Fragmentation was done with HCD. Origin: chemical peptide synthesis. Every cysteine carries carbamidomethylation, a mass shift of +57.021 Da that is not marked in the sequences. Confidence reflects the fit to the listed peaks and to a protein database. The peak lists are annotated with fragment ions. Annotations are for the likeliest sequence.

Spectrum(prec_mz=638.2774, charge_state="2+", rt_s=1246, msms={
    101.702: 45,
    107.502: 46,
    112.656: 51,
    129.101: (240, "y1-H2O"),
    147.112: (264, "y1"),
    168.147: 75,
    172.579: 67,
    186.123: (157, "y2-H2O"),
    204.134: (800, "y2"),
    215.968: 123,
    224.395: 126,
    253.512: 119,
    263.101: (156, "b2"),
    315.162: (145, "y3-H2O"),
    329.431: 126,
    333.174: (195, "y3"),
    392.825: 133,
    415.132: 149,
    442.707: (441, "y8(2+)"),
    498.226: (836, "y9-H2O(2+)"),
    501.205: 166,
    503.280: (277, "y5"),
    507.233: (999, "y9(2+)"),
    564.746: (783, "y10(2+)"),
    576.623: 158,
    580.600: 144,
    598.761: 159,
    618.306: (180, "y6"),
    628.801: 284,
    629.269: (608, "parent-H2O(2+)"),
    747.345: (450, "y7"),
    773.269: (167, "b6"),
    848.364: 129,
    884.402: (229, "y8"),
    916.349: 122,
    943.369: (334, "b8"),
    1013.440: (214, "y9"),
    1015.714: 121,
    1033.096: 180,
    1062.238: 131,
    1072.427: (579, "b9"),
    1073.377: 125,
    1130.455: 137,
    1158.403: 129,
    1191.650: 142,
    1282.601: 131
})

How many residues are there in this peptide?
It contains 11 residues.

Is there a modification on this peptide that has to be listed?
No, there is none to report.

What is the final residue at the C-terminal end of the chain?
It is lysine (K).

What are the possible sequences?
FDEHEDGLEGK (confidence 0.99)

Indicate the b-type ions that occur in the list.
b2, b6, b8 and b9.

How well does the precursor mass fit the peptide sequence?
Using the theoretical m/z of 638.2780, one obtains an error of -1.0 ppm.

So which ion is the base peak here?
The ion y9(2+) gives the peak at m/z 507.233; it corresponds to the last 9 residues (EHEDGLEGK), charge 2+.

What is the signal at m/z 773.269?
For m/z 773.269, the assignment is b6: the first 6 residues (FDEHED), charge 1+.